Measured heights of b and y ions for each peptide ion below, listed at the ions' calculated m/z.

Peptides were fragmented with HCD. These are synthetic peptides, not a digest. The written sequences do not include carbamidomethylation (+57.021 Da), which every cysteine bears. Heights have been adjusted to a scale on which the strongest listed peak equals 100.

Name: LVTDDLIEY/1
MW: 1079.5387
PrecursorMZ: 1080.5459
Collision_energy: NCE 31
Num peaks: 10
182.0812 3 y1
213.1598 47 b2
311.1237 4 y2
314.2074 21 b3
424.2078 2 y3
429.2344 21 b4
544.2613 100 b5
657.3454 63 b6
770.4294 7 b7
899.4720 2 b8

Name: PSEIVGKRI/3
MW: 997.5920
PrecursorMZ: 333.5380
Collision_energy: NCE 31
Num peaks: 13
185.0921 10 b2
237.1634 4 y4(2+)
286.6976 7 y5(2+)
288.2030 7 y2
314.1347 40 b3
407.7609 2 y7(2+)
416.2980 7 y3
427.2187 12 b4
451.2769 5 y8(2+)
473.3195 100 y4
572.3879 68 y5
685.4719 26 y6
814.5145 1 y7

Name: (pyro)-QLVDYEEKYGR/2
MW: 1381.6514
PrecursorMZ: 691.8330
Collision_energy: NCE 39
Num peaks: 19
175.1190 28 y1
225.1234 11 b2
232.1404 41 y2
324.1918 42 b3
326.6743 2 y5(2+)
391.1956 6 y6(2+)
395.2037 72 y3
439.2187 49 b4
472.7273 31 y7(2+)
523.2987 78 y4
530.2407 16 y8(2+)
579.7749 5 y9(2+)
602.2820 4 b5
636.3170 2 y10(2+)
652.3413 100 y5
781.3839 100 y6
944.4472 69 y7
1059.4741 87 y8
1158.5426 9 y9

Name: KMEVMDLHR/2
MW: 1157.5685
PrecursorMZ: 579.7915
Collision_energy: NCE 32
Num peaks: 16
175.1190 42 y1
260.1427 11 b2
312.1779 6 y2
389.1853 6 b3
425.2619 41 y3
450.2238 3 y7(2+)
488.2537 6 b4
515.7441 6 y8(2+)
540.2889 14 y4
671.3293 45 y5
734.3212 6 b6
770.3978 48 y6
847.4052 3 b7
899.4404 100 y7
984.4641 3 b8
1030.4808 98 y8

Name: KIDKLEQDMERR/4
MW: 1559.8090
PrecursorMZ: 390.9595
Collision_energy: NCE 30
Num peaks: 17
166.1137 13 y2(2+)
175.1190 22 y1
296.1552 68 y4(2+)
331.2201 10 y2
353.6687 10 y5(2+)
357.2133 13 b3
359.5099 3 y8(3+)
402.2083 27 y9(3+)
417.6980 52 y6(2+)
440.5506 48 y10(3+)
478.2453 80 y11(3+)
482.2193 100 y7(2+)
485.3082 7 b4
538.7613 87 y8(2+)
591.3032 3 y4
602.8088 58 y9(2+)
660.3223 83 y10(2+)

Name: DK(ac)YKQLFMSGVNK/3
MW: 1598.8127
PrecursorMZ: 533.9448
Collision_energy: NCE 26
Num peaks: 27
147.1128 2 y1
252.6425 3 y5(2+)
261.1557 16 y2
286.1397 22 b2
318.1627 8 y6(2+)
353.1819 10 b5(2+)
360.2242 3 y3
391.6969 8 y7(2+)
409.7240 14 b6(2+)
417.2456 20 y4
448.2390 1 y8(2+)
449.2031 12 b3
483.2582 13 b7(2+)
504.2776 82 y5
548.7784 3 b8(2+)
576.3157 8 y10(2+)
577.2980 12 b4
592.2944 2 b9(2+)
635.3181 100 y6
657.8474 33 y11(2+)
705.3566 42 b5
782.3865 45 y7
818.4407 51 b6
895.4706 9 y8
965.5091 21 b7
1023.5292 4 y9
1096.5496 1 b8

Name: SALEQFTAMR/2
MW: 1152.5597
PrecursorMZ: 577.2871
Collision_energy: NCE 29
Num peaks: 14
159.0764 31 b2
175.1190 13 y1
272.1605 31 b3
306.1594 11 y2
377.1966 27 y3
401.2031 12 b4
478.2442 41 y4
498.2526 9 y8(2+)
529.2617 4 b5
625.3126 69 y5
676.3301 1 b6
753.3712 100 y6
882.4138 95 y7
995.4979 28 y8

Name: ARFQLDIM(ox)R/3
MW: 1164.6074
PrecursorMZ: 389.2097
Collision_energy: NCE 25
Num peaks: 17
175.1190 4 y1
218.1228 10 y3(2+)
228.1455 11 b2
252.1399 9 b4(2+)
275.6363 3 y4(2+)
308.6819 3 b5(2+)
322.1544 27 y2
332.1783 3 y5(2+)
366.1954 3 b6(2+)
375.2139 11 b3
396.2076 1 y6(2+)
435.2384 43 y3
503.2725 100 b4
550.2654 66 y4
616.3566 9 b5
663.3494 13 y5
731.3835 15 b6